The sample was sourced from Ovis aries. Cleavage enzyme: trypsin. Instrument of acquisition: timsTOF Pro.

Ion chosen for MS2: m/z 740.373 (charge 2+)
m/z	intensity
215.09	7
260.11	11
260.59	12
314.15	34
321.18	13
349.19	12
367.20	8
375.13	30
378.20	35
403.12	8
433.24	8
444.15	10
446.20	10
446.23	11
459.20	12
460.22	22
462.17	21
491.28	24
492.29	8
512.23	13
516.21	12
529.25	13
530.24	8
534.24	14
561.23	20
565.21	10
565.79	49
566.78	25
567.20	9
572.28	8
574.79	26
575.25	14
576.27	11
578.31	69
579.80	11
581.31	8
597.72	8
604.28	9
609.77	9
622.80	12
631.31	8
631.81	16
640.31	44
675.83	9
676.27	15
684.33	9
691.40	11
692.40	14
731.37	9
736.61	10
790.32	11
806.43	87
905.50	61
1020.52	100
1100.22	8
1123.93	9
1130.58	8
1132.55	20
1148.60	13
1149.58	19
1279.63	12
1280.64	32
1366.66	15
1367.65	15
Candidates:
1. ISMQDVDLSLGSSK, probability 99%
Mods: none; Intensity explained: 61%; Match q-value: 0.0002; Precursor neutral mass: 1478.731 Da; Order not shown by the fragments: S12-K14
Annotation: MQ internal at 260.11; b3-H2O at 314.15; y3 at 321.18; MQD internal at 375.13; y4 at 378.20; b4 at 460.22; SMQD internal at 462.17; y5 at 491.28; y11-H2O++ at 565.79; y11++ at 574.79; b5 at 575.25; y6 at 578.31; y12-H2O++ at 631.31; y12-NH3++ at 631.81; y12++ at 640.31; y7 at 691.40; parent-H2O++ at 731.37; y8 at 806.43; y9 at 905.50; y10 at 1020.52; y11-H2O at 1130.58; y11 at 1148.60; y12 at 1279.63; y13 at 1366.66